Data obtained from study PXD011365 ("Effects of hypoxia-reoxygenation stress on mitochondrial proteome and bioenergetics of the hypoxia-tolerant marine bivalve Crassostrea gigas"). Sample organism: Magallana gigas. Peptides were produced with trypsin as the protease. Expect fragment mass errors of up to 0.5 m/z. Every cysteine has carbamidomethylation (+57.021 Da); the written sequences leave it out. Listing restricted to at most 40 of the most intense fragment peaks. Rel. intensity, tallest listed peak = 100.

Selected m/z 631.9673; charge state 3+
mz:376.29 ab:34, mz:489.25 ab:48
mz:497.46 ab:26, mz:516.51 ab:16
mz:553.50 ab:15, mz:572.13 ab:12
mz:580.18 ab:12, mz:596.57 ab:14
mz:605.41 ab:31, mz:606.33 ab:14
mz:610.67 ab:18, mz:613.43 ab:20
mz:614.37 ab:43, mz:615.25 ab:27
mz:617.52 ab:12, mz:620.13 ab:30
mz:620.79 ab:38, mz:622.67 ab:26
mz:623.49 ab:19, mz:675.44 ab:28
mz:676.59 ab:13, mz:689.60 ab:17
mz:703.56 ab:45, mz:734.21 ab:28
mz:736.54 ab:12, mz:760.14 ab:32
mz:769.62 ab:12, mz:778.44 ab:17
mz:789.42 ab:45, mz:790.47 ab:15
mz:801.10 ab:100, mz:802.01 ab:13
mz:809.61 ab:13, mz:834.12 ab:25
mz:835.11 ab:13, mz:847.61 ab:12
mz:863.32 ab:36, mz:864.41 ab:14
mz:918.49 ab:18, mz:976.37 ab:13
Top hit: YLNDVEELENWINDK 0.99
Molecular formula: C84H124N20O30
Calculated monoisotopic mass: 1892.8792 Da
Backbone bonds with an ion: 9 of 14
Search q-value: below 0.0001
Order not shown by the fragments: Y1-L2, N3-V5, N13-K15
Fragment assignments: 376.29 = y3; 489.25 = y4; 516.51 = y8^2; 553.50 = b9^2; 605.41 = b5; 606.33 = b5 M+1; 610.67 = b10^2; 675.44 = y5; 676.59 = y5 M+1; 703.56 = b11^2; 734.21 = b6; 760.14 = b12^2; 789.42 = y6; 790.47 = y6 M+1; 809.61 = y13^2; 863.32 = b7; 864.41 = b7 M+1; 918.49 = y7; 976.37 = b8